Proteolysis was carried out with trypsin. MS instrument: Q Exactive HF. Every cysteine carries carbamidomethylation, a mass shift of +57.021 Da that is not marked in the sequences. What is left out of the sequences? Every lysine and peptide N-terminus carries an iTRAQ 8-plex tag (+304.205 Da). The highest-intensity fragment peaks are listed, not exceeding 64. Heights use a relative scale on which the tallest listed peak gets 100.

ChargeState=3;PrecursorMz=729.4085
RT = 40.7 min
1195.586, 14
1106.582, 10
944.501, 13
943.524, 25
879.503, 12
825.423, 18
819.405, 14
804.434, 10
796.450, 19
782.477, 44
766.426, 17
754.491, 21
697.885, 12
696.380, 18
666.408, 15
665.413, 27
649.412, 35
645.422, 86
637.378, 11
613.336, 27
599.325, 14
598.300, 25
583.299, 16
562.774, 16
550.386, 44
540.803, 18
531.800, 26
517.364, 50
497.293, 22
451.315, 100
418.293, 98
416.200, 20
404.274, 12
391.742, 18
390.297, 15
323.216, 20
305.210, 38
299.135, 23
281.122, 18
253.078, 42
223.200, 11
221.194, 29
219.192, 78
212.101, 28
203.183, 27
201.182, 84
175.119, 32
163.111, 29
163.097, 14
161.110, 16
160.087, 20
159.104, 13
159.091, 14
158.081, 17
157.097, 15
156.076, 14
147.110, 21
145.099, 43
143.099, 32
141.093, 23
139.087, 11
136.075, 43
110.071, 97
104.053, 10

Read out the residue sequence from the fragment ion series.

From precursor m/z 729.4085 and charge 3+, the neutral mass comes to 2185.204 Da.

y fragments, read from the C-terminus, starting with one water and one proton (19.018):
y1 451.315: +432.297 = K(+304.21)
y2 550.386: +99.071 = V
y3 665.413: +115.027 = D
y4 796.450: +131.037 = M
y5 943.524: +147.074 = F
y6 1106.582: +163.058 = Y
Gap from the last y ion to MH+: 1079.63 = a gap, not read here

b series from the N-terminal end, starting value H+ (1.007):
b1 418.293: +417.286 = L/I with the terminal +304.21
b2 517.364: +99.071 = V
b3 645.422: +128.058 = Q
b4 782.477: +137.055 = H

Given the precursor mass, the b ion at 782.477 and the y ion at 1106.582 break bonds that are 298.16 apart: a gap, not read here

The steps fix LVQH<298.16>YFMDVK, where a mass stands for residues that they leave open. L stands for leucine or isoleucine, which have the same mass.

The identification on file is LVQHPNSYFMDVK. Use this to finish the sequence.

298.16: PNS, 298.128 by calculation
The peptide's calculated mass is 2185.182 Da.

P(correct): 90%
Peak identities: 451.315 = y1; 550.386 = y2; 665.413 = y3; 796.450 = y4; 943.524 = y5; 1106.582 = y6; 418.293 = b1; 517.364 = b2; 645.422 = b3; 782.477 = b4; 391.742 = b4 2+; 497.293 = b6 2+; 540.803 = b7 2+; 531.800 = b7-H2O 2+; 613.336 = b8-H2O 2+; 390.297 = a1; 754.491 = a4; 212.101 = internal PN; 281.122 = internal PNS-H2O; 299.135 = internal PNS; 104.053 = M immonium; 110.071 = H immonium; 136.075 = Y immonium; 305.210 = whole tag